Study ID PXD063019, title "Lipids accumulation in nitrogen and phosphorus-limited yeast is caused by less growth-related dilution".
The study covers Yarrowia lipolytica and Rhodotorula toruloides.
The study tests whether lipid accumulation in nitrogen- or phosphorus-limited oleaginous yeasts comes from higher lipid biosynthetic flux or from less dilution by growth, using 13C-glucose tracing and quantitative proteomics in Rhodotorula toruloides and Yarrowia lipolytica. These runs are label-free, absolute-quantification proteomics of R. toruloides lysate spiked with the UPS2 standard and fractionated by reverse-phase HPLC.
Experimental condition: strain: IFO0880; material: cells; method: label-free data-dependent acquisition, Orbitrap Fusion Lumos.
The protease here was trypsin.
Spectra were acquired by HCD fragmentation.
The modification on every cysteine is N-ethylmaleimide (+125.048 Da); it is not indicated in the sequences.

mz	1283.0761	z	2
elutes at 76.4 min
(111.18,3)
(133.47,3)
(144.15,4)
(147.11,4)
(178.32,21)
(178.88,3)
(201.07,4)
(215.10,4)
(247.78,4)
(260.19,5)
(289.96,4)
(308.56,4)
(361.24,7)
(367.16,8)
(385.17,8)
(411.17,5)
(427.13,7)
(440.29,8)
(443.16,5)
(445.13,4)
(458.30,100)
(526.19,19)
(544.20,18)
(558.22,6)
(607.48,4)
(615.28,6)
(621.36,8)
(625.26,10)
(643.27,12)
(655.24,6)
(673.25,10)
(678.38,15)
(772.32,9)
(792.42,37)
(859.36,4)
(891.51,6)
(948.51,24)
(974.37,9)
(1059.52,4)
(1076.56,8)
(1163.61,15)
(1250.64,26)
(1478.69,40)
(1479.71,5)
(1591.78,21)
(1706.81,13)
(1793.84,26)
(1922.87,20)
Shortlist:
1. VDCTVESDLCSSQGVNGYPTLK | almost certain
Elemental formula: C108H169N27O41S2; Calculated monoisotopic mass: 2564.1411 Da; Precursor error: -1.3 ppm; Matched intensity: 83%; Bonds covered: 20 of 21
Explained peaks:
(111.18,3) ?
(133.47,3) ?
(144.15,4) ?
(147.11,4) y1
(178.32,21) ?
(178.88,3) ?
(201.07,4) ?
(215.10,4) b2
(247.78,4) ?
(260.19,5) y2
(289.96,4) ?
(308.56,4) ?
(361.24,7) y3
(367.16,8) ?
(385.17,8) ?
(411.17,5) ?
(427.13,7) internal DCT-H2O
(440.29,8) y4-H2O
(443.16,5) b3
(445.13,4) internal DCT
(458.30,100) y4
(526.19,19) b4-H2O
(544.20,18) b4
(558.22,6) internal CTVE
(607.48,4) ?
(615.28,6) a5
(621.36,8) y5
(625.26,10) b5-H2O
(643.27,12) b5
(655.24,6) ?
(673.25,10) ?
(678.38,15) y6
(772.32,9) b6
(792.42,37) y7
(859.36,4) b7
(891.51,6) y8
(948.51,24) y9
(974.37,9) b8
(1059.52,4) ?
(1076.56,8) y10
(1163.61,15) y11
(1250.64,26) y12
(1478.69,40) y13
(1479.71,5) ?
(1591.78,21) y14
(1706.81,13) y15
(1793.84,26) y16
(1922.87,20) y17